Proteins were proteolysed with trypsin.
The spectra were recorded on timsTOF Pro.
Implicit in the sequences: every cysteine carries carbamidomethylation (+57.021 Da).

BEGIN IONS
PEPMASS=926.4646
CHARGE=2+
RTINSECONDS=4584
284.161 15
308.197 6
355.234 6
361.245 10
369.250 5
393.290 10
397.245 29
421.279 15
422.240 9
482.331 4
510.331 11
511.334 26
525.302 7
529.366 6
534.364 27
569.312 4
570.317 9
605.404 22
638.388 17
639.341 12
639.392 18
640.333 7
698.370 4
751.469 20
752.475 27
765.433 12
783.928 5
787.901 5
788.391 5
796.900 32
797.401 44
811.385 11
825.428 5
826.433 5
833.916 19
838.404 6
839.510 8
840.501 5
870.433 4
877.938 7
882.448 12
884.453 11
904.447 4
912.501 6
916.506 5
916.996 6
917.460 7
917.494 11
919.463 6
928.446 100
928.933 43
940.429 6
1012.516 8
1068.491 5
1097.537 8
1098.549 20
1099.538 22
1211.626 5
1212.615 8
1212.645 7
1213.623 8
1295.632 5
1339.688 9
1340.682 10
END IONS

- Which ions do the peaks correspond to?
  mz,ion
361.25,y3
639.34,y5
811.39,y7
940.43,y8
877.94,y15++
308.20,b3
421.28,b4
534.36,b5
605.40,b6
765.43,b7
912.50,b8
393.29,a4
917.46,parent-H2O++

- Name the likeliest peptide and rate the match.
  PPLIIACFEGDYDTIK (very high)